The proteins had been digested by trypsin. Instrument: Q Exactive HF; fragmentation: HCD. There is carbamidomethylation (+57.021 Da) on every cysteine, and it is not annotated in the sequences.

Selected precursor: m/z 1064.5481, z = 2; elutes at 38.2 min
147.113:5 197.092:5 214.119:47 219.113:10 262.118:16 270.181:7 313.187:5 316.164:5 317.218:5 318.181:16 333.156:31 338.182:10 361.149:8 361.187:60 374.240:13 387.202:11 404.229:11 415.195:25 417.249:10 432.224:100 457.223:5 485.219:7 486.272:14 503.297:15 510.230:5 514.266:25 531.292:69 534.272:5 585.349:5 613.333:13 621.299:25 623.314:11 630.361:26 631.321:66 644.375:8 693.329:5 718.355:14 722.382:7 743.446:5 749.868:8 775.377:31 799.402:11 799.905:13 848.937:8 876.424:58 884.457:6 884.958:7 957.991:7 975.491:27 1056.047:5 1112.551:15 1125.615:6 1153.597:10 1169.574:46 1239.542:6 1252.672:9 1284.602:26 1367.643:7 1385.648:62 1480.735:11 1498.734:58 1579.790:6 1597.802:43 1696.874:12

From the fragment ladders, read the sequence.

Precursor m/z 1064.5481, charge 2+, neutral mass 2127.082 Da.

Stepping through the y ions from the C-terminus, beginning from water plus a proton (19.018):
y1 147.113: +128.095 = K
y3 317.218: +170.105 = perhaps A + V, or G + L/I (order unknown)
y4 374.240: +57.022 = G
y5 534.272: +160.032 = C(+57.02)
y6 631.321: +97.049 = P
y7 718.355: +87.034 = S
y8 775.377: +57.022 = G
y9 876.424: +101.047 = T
y10 975.491: +99.067 = V
y11 1112.551: +137.060 = H
y12 1169.574: +57.023 = G
y13 1284.602: +115.028 = D
y14 1385.648: +101.046 = T
y15 1498.734: +113.086 = L/I
y16 1597.802: +99.068 = V
y17 1696.874: +99.072 = V
Intact peptide (MH+) less the final y ion: 431.21 = residues left unassigned

b series, read from the N-terminus, beginning at a proton (1.007):
b2 214.119: +213.112 = perhaps G + R, or N + V (order unknown)
b3 361.187: +147.068 = F
b4 432.224: +71.037 = A
b5 531.292: +99.068 = V
b6 630.361: +99.069 = V
b7 743.446: +113.085 = L/I
b 1153.597: +410.151 = residues left unassigned
b 1252.672: +99.075 = V

So far the sequence reads [gap 213.112]FAVVLTDGHVTGSPCG[gap 170.105]K, with masses in place of the unread parts. Any L could be I.

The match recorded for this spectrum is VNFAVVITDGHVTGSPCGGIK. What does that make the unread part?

Gap 213.112 -> VN (213.111)
Gap 170.105 -> GI (170.106)
Peptide mass: 2127.078 Da (calculated).

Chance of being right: 98%
Annotation:
432.224: b4
531.292: b5
631.321: y6
1385.648: y14
361.187: b3
876.424: y9
1498.734: y15
214.119: b2
1169.574: y12
1597.802: y16
775.377: y8
333.156: internal NFA
975.491: y10
1284.602: y13
630.361: b6
415.195: b4-17
514.266: b5-17
318.181: internal FAV
262.118: internal NF
1112.551: y11
503.297: a5
718.355: y7
613.333: b6-17
799.905: y16^2+i
374.240: y4
1696.874: y17
1480.735: b15-17
799.402: y16^2
404.229: a4
1153.597: b11
338.182: internal HVT
219.113: internal FA
417.249: internal FAVV
1252.672: b12
749.868: y15^2
848.937: y17^2
1367.643: y14-18
270.181: internal AVV
957.991: y19^2
485.219: internal PCGGI
884.958: y18^2+i
1579.790: y16-18
884.457: y18^2
693.329: y14^2
743.446: b7
197.092: b2-17
534.272: y5
147.113: y1
317.218: y3